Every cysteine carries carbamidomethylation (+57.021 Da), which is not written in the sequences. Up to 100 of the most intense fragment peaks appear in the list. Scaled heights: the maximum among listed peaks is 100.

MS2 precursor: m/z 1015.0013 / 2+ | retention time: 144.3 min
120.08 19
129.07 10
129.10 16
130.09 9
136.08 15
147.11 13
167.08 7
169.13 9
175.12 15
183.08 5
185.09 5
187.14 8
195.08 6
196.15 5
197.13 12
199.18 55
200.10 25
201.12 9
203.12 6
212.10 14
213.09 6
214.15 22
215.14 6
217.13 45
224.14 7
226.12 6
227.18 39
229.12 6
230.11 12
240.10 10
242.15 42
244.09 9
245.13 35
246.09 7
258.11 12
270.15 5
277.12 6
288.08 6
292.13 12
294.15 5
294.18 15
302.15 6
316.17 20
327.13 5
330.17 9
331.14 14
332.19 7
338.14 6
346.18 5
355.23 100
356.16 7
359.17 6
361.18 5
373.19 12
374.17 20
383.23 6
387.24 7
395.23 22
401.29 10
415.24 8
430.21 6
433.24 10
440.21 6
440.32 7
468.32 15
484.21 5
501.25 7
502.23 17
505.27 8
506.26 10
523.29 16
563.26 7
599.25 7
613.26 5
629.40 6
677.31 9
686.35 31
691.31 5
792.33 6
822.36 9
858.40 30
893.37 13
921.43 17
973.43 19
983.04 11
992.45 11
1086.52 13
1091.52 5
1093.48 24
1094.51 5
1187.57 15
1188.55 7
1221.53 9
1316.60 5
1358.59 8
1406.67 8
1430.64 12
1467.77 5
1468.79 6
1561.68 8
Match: LIQLMNETLDGDYQTFK
Reliability: almost certain
Modified residues: none | Elemental formula: C90H141N21O30S | Calculated mass: 2027.9874 Da | Mass error: +0.3 ppm | Bonds covered: 14 of 16 | Observed mass: 2027.988 Da
Peaks accounted for:
- 120.08: immonium F
- 129.10: y1-H2O+
- 130.09: y1-NH3+
- 136.08: immonium Y
- 147.11: y1+
- 199.18: a2+
- 227.18: b2+
- 288.08: int DGD
- 294.18: y2+
- 330.17: int TLD
- 355.23: b3+
- 359.17: int LMN
- 373.19: int QLM
- 395.23: y3+
- 440.32: a4+
- 468.32: b4+
- 505.27: y4-H2O+
- 506.26: y4-NH3+
- 523.29: y4+
- 686.35: y5+
- 858.40: y7+
- 973.43: y8+
- 1086.52: y9+
- 1187.57: y10+
- 1316.60: y11+
- 1430.64: y12+
- 1561.68: y13+

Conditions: The study's record names Candida albicans and Proteus mirabilis HI4320. Digested with trypsin. Acquisition instrument: Q Exactive HF.